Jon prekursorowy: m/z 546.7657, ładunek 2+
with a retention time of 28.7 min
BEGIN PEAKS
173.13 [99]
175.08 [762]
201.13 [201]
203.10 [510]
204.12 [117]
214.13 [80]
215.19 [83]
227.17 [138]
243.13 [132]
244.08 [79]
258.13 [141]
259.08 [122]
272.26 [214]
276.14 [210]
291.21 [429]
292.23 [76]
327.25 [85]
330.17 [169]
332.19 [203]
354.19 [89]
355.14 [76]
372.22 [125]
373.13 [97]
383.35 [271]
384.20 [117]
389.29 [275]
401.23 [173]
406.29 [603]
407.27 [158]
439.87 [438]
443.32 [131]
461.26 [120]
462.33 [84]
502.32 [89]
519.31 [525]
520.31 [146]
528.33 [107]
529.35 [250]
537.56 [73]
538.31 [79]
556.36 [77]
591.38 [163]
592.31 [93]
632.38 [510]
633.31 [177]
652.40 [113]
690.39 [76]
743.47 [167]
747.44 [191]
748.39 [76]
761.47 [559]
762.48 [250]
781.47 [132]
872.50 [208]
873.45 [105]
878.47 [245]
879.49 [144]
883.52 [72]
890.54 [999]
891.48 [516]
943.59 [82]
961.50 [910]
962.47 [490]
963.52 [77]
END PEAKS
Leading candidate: MAEELIDSGK [high]
PTMs: none
Elemental formula: C45H77N11O18S
Monoisotopic mass: 1091.5169 Da
Precursor error: -0.0 ppm
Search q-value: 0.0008
Observed mass: 1091.517 Da
Ions assigned:
BEGIN PEAKS
173.13 [99] "unknown"
175.08 [762] "a2"
201.13 [201] "unknown"
203.10 [510] "b2"
204.12 [117] "unknown"
214.13 [80] "unknown"
215.19 [83] "unknown"
227.17 [138] "unknown"
243.13 [132] "unknown"
244.08 [79] "unknown"
258.13 [141] "unknown"
259.08 [122] "unknown"
272.26 [214] "unknown"
276.14 [210] "unknown"
291.21 [429] "y3"
292.23 [76] "unknown"
327.25 [85] "unknown"
330.17 [169] "unknown"
332.19 [203] "b3"
354.19 [89] "unknown"
355.14 [76] "unknown"
372.22 [125] "unknown"
373.13 [97] "unknown"
383.35 [271] "unknown"
384.20 [117] "unknown"
389.29 [275] "unknown"
401.23 [173] "unknown"
406.29 [603] "y4"
407.27 [158] "y4 13C"
439.87 [438] "unknown"
443.32 [131] "unknown"
461.26 [120] "b4"
462.33 [84] "unknown"
502.32 [89] "y5-NH3"
519.31 [525] "y5"
520.31 [146] "y5 13C"
528.33 [107] "unknown"
529.35 [250] "unknown"
537.56 [73] "unknown"
538.31 [79] "unknown"
556.36 [77] "b5-H2O"
591.38 [163] "unknown"
592.31 [93] "unknown"
632.38 [510] "y6"
633.31 [177] "y6 13C"
652.40 [113] "unknown"
690.39 [76] "unknown"
743.47 [167] "y7-H2O"
747.44 [191] "unknown"
748.39 [76] "unknown"
761.47 [559] "y7"
762.48 [250] "y7 13C"
781.47 [132] "unknown"
872.50 [208] "y8-H2O"
873.45 [105] "unknown"
878.47 [245] "unknown"
879.49 [144] "unknown"
883.52 [72] "unknown"
890.54 [999] "y8"
891.48 [516] "y8 13C"
943.59 [82] "unknown"
961.50 [910] "y9"
962.47 [490] "y9 13C"
963.52 [77] "unknown"
END PEAKS

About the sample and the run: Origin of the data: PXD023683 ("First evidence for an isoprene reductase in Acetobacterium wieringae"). Proteins were digested with trypsin. The measurements used Orbitrap Fusion Lumos as the mass spectrometer and HCD for fragmentation. Low-resolution MS/MS; allow 0.5 m/z on fragment masses.